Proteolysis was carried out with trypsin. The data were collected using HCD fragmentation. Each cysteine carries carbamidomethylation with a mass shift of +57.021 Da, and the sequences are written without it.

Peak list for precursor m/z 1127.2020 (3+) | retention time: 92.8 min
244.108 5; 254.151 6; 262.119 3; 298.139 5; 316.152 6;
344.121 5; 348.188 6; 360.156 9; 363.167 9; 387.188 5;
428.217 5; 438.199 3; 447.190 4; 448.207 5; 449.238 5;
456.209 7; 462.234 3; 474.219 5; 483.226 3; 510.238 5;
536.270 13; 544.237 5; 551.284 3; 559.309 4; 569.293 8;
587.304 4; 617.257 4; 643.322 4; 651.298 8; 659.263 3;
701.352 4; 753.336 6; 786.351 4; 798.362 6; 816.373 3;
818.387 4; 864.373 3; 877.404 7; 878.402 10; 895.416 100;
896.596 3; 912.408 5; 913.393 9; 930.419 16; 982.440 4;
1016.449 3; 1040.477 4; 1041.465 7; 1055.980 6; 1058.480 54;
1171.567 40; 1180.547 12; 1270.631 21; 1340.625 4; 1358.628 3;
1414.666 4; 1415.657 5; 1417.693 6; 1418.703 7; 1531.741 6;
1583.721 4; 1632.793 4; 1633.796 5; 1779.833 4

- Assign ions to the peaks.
  348.188: y3 +SNK, 449.238: y4 +T, 536.270: y5 +S, 651.298: y6 +D, 798.362: y7 +F, 895.416: y8 +P, 448.207: y8²⁺, 1058.480: y9 +Y, 1171.567: y10 +L, 1270.631: y11 +V, 1417.693: y12 +F, 1531.741: y13 +N, 1632.793: y14 +T, 387.188: b4, 474.219: b5 +S, 587.304: b6 +I, 701.352: b7 +N, 930.419: b9 +ND, 1414.666: b14, 877.404: y8-H2O, 878.402: y8-NH3, 1040.477: y9-H2O, 1041.465: y9-NH3, 254.151: b3-H2O, 456.209: b5-H2O, 569.293: b6-H2O, 912.408: b9-H2O, 913.393: b9-NH3, 1583.721: b15-NH3, 559.309: a6, 244.108: internal GW, 262.119: internal NF, 298.139: internal SLD-H2O, 316.152: internal SLD, 344.121: internal NND, 360.156: internal PFD, 363.167: internal FTN, 428.217: internal PTTQ, 447.190: internal PFDS, 462.234: internal TNFV, 510.238: internal FTNF, 1418.703: y12 13C, 1633.796: y14 13C

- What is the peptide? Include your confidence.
  ASLDSINNDPTTQGWFTNFVLYPFDSTSNK
Est. probability: 0.99

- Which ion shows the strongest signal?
  The annotation at m/z 895.416 is y8, which stands for the last 8 residues (PFDSTSNK), charge 1+.